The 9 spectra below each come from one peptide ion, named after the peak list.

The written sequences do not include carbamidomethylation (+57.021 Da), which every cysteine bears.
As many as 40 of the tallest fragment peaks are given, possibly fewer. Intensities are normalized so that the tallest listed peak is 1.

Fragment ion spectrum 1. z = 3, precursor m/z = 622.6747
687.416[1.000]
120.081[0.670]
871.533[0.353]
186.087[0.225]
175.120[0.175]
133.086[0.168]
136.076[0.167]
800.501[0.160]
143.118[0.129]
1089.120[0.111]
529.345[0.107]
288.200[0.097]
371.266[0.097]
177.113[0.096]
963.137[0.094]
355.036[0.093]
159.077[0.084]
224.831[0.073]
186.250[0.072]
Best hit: GGAVAEGPLNEALSALQLR
Assignment confidence: probable, 90%
Peak assignments:
y1: 175.120
y2: 288.200
y4: 529.345
y6: 687.416
y7: 800.501
y8: 871.533
b3: 186.087
int(SA): 159.077

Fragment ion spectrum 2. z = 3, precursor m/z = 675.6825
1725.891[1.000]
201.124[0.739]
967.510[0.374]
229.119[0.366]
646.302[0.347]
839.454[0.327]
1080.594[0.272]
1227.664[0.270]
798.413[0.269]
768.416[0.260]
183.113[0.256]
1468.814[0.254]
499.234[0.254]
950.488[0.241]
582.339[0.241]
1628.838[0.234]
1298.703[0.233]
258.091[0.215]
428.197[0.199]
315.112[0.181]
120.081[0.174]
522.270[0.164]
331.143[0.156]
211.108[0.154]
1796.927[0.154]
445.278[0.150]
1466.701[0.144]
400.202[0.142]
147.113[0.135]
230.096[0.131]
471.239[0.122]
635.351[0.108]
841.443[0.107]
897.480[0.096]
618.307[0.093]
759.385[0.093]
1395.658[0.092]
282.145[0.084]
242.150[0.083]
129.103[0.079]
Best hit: EVAPCGLAFIQAWHNALK
Assignment confidence: confident, 99%
Peak assignments:
y1: 147.113
y4: 445.278
y5: 582.339
y6: 768.416
y7: 839.454
y8: 967.510
y9: 1080.594
y10: 1227.664
y11: 1298.703
y13: 1468.814
y14: 1628.838
y15: 1725.891
y16: 1796.927
b2: 229.119
y1-H2O: 129.103
y8-NH3: 950.488
b2-H2O: 211.108
b3-H2O: 282.145
a2: 201.124
int(PC-CO): 230.096
int(IQ): 242.150
int(PC): 258.091
int(PCG): 315.112
int(CGL): 331.143
int(VAPC): 428.197
int(PCGLA): 499.234
int(PCGLAF): 646.302
F immonium: 120.081

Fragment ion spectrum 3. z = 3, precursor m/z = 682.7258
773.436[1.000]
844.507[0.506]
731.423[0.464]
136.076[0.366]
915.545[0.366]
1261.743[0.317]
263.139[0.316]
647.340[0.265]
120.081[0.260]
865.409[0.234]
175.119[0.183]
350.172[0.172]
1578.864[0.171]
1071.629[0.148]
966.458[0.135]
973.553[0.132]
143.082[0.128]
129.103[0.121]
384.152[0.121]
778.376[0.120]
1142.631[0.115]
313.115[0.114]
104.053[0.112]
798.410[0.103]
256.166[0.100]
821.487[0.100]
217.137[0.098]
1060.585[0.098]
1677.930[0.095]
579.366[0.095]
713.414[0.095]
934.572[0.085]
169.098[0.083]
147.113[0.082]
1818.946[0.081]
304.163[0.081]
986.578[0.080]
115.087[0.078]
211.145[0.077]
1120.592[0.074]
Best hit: RFAVVSALAASSLPALVMSR
Assignment confidence: probable, 90%
Peak assignments:
y1: 175.119
y7: 773.436
y9: 973.553
y10: 1060.585
b7: 731.423
b8: 844.507
b9: 915.545
b10: 986.578
b7-H2O: 713.414
b12-H2O: 1142.631
int(AA-CO): 115.087
int(AA): 143.082
int(PA): 169.098
int(LP): 211.145
int(ALA): 256.166
M immonium: 104.053
F immonium: 120.081

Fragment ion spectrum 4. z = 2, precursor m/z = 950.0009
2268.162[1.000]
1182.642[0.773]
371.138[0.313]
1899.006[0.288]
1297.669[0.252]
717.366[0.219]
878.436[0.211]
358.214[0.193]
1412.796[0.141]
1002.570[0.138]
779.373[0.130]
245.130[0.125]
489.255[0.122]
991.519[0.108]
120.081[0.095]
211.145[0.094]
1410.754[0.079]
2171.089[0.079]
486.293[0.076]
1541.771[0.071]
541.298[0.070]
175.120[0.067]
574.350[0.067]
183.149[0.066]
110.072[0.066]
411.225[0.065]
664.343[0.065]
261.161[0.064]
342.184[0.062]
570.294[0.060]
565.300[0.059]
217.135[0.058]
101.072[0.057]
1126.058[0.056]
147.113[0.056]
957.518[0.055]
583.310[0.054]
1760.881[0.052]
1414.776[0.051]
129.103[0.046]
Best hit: FPLMIDPQGQALNWIR
Assignment confidence: probable, 90%
Peak assignments:
y1: 175.120
y10: 1182.642
y11: 1297.669
y12: 1410.754
b2: 245.130
b3: 358.214
b4: 489.255
b6: 717.366
y10-NH3^2: 583.310
a2: 217.135
precursor: 1899.006
int(PLM): 342.184
int(PLMID): 570.294
Q immonium: 101.072
F immonium: 120.081

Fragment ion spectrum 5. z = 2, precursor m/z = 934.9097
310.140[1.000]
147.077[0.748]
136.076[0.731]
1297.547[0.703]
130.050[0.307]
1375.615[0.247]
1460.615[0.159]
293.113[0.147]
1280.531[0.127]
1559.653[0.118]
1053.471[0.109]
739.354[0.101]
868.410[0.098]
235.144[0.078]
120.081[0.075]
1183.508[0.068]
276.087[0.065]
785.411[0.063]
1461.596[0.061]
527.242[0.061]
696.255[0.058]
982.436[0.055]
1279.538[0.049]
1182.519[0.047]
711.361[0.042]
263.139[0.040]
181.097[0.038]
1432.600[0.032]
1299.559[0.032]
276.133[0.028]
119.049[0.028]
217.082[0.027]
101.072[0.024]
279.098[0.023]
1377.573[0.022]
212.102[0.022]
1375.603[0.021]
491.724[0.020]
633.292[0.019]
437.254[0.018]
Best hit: ASAQMLHENAEDYVYQ
Assignment confidence: confident, 99%
Peak assignments:
y1: 147.077
y2: 310.140
b7: 739.354
b9: 982.436
b9^2: 491.724
b10: 1053.471
b10^2: 527.242
b11: 1182.519
b12: 1297.547
b13: 1460.615
y1-NH3: 130.050
y2-NH3: 293.113
b3-H2O: 212.102
b12-H2O: 1279.538
b12-NH3: 1280.531
a7: 711.361
int(YV-CO): 235.144
int(YV): 263.139
int(DY): 279.098
Q immonium: 101.072
Y immonium: 136.076

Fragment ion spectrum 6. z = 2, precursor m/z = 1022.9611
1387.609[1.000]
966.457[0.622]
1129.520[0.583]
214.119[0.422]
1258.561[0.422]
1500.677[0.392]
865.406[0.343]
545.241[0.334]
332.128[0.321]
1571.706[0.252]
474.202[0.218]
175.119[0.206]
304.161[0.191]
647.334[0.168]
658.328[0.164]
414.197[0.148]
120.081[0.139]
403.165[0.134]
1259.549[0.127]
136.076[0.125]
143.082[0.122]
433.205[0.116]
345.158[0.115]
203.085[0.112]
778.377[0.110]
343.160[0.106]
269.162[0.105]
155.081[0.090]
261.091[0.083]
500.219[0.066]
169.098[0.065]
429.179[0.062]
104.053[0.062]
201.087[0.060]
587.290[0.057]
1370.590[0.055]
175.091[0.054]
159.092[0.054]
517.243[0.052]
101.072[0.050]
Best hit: AAAMEAIEEYTSMTLEER
Assignment confidence: confident, 99%
Peak assignments:
y1: 175.119
y2: 304.161
y3: 433.205
y5: 647.334
y6: 778.377
y7: 865.406
y8: 966.457
y9: 1129.520
y10: 1258.561
y11: 1387.609
y12: 1500.677
b2: 143.082
b3: 214.119
b4: 345.158
b5: 474.202
b6: 545.241
b7: 658.328
y11-NH3: 1370.590
a6: 517.243
int(AM-CO): 175.091
int(EA): 201.087
int(AM): 203.085
int(ME): 261.091
int(AME): 332.128
int(AAME): 403.165
M immonium: 104.053
Y immonium: 136.076

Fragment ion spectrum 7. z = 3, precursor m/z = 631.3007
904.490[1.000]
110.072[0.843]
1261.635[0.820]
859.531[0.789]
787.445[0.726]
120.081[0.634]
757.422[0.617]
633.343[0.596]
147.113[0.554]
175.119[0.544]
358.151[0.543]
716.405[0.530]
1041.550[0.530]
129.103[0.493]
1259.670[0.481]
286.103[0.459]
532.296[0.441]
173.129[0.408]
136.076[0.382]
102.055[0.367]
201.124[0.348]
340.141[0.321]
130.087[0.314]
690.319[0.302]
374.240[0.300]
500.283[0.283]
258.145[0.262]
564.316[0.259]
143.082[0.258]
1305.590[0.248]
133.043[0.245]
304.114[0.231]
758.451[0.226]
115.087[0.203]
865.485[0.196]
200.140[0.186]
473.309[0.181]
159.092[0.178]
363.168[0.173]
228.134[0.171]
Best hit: AALDCTVEGDNICVVQK
Assignment confidence: probable, 90%
Peak assignments:
y1: 147.113
y3: 374.240
y4: 473.309
y5: 633.343
b2: 143.082
y1-H2O: 129.103
y1-NH3: 130.087
y2-NH3: 258.145
a2: 115.087
E immonium: 102.055
C(cam) immonium: 133.043

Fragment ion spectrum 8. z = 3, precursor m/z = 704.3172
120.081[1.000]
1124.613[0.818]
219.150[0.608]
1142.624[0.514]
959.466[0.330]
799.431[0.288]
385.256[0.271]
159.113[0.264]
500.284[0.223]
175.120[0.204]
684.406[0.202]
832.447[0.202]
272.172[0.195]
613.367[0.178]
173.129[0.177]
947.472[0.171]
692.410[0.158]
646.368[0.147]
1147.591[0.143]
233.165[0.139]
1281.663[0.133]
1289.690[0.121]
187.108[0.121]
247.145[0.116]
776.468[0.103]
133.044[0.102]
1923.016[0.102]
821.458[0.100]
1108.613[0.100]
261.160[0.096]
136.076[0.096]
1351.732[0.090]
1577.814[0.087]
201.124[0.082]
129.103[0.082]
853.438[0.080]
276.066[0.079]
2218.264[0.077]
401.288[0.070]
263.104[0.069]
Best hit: AAFDEAFDADVCDALDLPR
Assignment confidence: probable, 90%
Peak assignments:
y1: 175.120
y2: 272.172
y3: 385.256
y4: 500.284
y5: 613.367
y6: 684.406
y7: 799.431
y8: 959.466
F immonium: 120.081
C(cam) immonium: 133.044

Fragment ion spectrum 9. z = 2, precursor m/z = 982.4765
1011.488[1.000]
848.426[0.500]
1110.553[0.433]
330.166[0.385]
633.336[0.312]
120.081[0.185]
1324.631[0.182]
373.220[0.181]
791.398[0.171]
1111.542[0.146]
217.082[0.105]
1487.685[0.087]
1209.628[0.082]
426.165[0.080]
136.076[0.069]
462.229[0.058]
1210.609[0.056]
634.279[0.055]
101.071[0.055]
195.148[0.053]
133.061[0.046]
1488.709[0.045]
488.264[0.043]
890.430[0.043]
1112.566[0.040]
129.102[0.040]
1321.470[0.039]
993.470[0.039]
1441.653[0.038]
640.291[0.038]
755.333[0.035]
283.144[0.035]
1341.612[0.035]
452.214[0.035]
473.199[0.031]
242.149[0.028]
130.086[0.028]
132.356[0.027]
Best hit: TDIFYDVVYGGTPYPTR
Assignment confidence: confident, 99%
Peak assignments:
y3: 373.220
y5: 633.336
y7: 791.398
y8: 848.426
y9: 1011.488
y10: 1110.553
y11: 1209.628
b2: 217.082
b3: 330.166
b5: 640.291
b6: 755.333
y9-H2O: 993.470
int(FYD): 426.165
F immonium: 120.081
Y immonium: 136.076

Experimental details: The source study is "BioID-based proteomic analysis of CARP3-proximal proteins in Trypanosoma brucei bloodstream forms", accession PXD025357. Taxon: Trypanosoma brucei. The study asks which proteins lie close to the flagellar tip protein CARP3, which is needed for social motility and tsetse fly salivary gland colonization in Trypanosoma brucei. The sample was digested using trypsin. These spectra were measured on Q Exactive. Multiply charged fragments may be listed at their singly charged m/z, since the data were charge-deconvoluted.